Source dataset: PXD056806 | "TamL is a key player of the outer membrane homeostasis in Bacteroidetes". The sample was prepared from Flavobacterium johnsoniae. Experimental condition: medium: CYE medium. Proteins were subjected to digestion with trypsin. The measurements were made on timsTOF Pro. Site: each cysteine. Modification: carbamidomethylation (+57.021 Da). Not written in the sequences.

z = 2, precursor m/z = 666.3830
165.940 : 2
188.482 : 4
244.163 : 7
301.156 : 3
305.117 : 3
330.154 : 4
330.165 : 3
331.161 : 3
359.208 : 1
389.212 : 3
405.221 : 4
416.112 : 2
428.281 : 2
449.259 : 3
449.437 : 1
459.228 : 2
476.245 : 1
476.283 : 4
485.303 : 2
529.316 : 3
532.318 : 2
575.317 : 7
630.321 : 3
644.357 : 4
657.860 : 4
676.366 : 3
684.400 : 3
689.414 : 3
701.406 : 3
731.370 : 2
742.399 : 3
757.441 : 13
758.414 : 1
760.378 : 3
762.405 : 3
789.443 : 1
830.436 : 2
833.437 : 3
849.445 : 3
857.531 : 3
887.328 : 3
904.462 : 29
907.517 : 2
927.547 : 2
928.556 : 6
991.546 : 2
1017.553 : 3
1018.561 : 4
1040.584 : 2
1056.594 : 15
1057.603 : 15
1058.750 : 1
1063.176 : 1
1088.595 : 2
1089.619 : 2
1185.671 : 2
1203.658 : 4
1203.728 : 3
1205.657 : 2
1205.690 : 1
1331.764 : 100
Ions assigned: 244.163 is y2+ +PK | 428.281 is y4+ +IA | 644.357 is y6+ +TD | 757.441 is y7+ +L | 927.547 is y9+ +AV | 1056.594 is y10+ +E | 1203.658 is y11+ +F | 476.245 is b4+ | 575.317 is b5+ +V | 789.443 is b7+ +LT | 904.462 is b8+ +D | 1017.553 is b9+ +I | 1088.595 is b10+ +A | 459.228 is b4-NH3+ | 657.860 is p-NH3++ | 330.165 is internal-LTD | 1018.561 is b9+ M+1 | 1057.603 is y10+ M+1
First choice: KFEAVLTDIAPK, probability 99%
Modified residues: none | Molecular formula: C62H102N14O18 | Explained intensity: 36% | Bonds covered: 10 of 11 | Observed mass: 1330.751 Da | Order not shown by the fragments: P11-K12